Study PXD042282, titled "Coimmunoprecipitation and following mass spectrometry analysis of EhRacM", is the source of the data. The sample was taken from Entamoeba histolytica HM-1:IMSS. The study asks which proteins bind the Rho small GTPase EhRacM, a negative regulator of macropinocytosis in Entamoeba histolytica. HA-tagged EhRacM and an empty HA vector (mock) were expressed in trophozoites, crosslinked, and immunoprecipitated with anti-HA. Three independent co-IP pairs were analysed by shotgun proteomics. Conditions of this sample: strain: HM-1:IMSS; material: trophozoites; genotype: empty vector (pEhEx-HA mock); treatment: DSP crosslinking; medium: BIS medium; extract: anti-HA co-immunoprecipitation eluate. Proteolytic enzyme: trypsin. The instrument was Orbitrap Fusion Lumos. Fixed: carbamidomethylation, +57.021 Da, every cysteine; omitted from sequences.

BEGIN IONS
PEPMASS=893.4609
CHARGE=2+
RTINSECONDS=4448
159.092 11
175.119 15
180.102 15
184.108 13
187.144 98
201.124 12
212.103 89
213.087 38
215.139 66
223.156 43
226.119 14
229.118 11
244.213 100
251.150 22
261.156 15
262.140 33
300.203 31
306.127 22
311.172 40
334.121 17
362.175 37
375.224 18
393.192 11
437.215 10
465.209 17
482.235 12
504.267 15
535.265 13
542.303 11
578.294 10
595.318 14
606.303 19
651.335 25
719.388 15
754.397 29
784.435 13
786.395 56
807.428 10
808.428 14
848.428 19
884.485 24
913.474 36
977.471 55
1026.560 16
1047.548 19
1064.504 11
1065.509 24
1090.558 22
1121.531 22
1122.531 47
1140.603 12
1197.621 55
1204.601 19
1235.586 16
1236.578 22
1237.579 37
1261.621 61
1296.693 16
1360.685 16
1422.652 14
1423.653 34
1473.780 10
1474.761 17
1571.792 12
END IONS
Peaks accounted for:
m/z 187.144: a2
m/z 215.139: b2
m/z 1261.621: y12
m/z 786.395: y15(2+)
m/z 977.471: y9
m/z 1197.621: y12-CH4SO
m/z 311.172: internal PNV
m/z 913.474: y9-CH4SO
m/z 754.397: y15-CH4SO(2+)
m/z 1090.558: y10
m/z 606.303: y6
m/z 848.428: y8
m/z 1204.601: y11
m/z 1360.685: y13
m/z 1026.560: y10-CH4SO
m/z 1296.693: y13-CH4SO
m/z 719.388: y7
m/z 175.119: y1
m/z 595.318: internal PNVGNI
m/z 535.265: y5
m/z 784.435: y8-CH4SO
m/z 1140.603: y11-CH4SO
m/z 1571.792: y15
m/z 482.235: internal PNVGN
m/z 393.192: y3
m/z 542.303: y6-CH4SO
Likeliest peptide: LTPNVGNIEELAAAAM(ox)R
Probability: 0.99
Other contenders: none found
Mods: oxidation on M16; Molecular formula: C75H128N22O26S; Theoretical neutral mass: 1784.9091 Da; Protein match: dihydropyrimidine dehydrogenase (NADP(+)) (EHI_012980, C4LX69); Protein positions: 625-641; Organism: Entamoeba histolytica; Measured neutral mass: 1784.907 Da
Apparently also in the isolation window: TIM(ox)WNGPCGVFEIDK (2+), giving y2 262.140, b3 362.175, y3 375.224, y4 504.267, y5 651.335, y7 807.428, y9 1064.504, y10 1121.531